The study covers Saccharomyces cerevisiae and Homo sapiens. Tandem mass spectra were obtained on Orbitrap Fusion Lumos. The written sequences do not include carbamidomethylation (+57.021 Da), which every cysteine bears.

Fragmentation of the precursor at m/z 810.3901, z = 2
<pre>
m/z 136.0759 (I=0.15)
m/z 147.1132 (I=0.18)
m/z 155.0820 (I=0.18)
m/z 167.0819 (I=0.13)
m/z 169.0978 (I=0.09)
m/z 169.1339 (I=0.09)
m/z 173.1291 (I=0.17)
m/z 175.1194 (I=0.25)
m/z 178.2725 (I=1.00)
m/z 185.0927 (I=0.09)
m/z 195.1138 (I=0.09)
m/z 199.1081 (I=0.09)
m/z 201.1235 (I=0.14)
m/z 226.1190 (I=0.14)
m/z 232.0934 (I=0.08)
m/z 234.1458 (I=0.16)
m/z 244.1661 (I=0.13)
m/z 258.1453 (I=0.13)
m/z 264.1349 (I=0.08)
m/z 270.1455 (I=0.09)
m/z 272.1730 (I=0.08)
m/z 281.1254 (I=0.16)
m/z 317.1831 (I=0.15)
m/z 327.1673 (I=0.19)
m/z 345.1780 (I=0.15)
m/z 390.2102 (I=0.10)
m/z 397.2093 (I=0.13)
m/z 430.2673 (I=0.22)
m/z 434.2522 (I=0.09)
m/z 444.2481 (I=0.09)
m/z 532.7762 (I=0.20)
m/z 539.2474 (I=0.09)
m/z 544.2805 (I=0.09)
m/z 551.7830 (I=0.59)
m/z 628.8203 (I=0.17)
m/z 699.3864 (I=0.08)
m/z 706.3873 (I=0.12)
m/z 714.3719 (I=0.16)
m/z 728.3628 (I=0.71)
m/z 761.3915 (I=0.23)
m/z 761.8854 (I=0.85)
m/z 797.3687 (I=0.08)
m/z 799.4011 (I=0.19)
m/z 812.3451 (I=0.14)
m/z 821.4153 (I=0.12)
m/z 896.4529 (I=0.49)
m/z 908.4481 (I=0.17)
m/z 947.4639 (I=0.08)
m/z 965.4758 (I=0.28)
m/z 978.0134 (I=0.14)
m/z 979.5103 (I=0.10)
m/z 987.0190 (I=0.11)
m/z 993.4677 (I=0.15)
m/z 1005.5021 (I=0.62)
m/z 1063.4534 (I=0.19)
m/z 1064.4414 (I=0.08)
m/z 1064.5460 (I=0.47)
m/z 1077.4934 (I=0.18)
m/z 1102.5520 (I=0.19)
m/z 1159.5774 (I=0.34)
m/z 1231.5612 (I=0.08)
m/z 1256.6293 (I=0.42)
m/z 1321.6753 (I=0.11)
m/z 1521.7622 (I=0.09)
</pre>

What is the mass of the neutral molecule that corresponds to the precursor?
1618.766 Da. Working: subtract the proton mass 1.00728 from the m/z, then multiply by 2.

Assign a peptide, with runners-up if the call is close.
LSSGLVS[+79.9663]PAPSFYSK, high

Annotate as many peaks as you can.
m/z 136.0759: Y immonium
m/z 147.1132: y(1)
m/z 173.1291: a(2)
m/z 201.1235: b(2)
m/z 232.0934: int. SSG
m/z 234.1458: y(2)
m/z 258.1453: int. SGL
m/z 270.1455: b(3)-H2O
m/z 317.1831: a(4)
m/z 327.1673: b(4)-H2O
m/z 345.1780: b(4)
m/z 397.2093: y(3)
m/z 532.7762: y(10)-H3PO4^2+
m/z 544.2805: y(4)
m/z 728.3628: y(6)
m/z 799.4011: y(7)
m/z 896.4529: y(8)
m/z 965.4758: y(9)-H3PO4
m/z 1063.4534: y(9)
m/z 1064.4414: y(9) isotope
m/z 1064.5460: y(10)-H3PO4
m/z 1321.6753: y(13)-H3PO4

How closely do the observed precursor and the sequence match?
Using the theoretical m/z of 810.3895, one obtains an error of +0.8 ppm.

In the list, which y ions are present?
y1, y2, y3, y4, y6, y7, y8 and y9.